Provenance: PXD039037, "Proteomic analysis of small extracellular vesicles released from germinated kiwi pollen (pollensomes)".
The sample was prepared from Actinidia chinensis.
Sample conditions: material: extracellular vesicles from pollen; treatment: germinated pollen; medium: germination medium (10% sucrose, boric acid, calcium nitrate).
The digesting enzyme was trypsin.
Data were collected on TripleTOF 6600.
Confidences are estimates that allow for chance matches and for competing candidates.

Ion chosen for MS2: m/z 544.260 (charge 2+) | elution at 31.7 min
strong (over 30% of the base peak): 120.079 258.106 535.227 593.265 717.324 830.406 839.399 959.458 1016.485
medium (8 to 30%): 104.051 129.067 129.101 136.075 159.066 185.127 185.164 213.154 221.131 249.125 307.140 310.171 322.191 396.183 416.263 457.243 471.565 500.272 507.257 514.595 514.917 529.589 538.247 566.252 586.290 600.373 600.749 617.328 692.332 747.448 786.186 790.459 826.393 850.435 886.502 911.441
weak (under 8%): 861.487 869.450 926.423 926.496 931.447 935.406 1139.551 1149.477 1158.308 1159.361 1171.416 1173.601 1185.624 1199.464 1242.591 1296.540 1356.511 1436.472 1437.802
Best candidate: AGELMEFYK (0.99)
Elemental formula: C50H74N10O15S
Theoretical neutral mass: 1086.5056 Da
Intensity explained: 39%
Bond coverage: 7 of 8
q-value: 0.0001
Precursor neutral mass: 1086.505 Da
Residues the ladder does not order: Y8-K9
Ions assigned: 310.171 y(2), 457.243 y(3), 586.290 y(4), 717.324 y(5), 830.406 y(6), 959.458 y(7), 1016.485 y(8), 129.067 b(2), 258.106 b(3), 129.101 y(1)-H2O, 104.051 imm. M, 120.079 imm. F, 136.075 imm. Y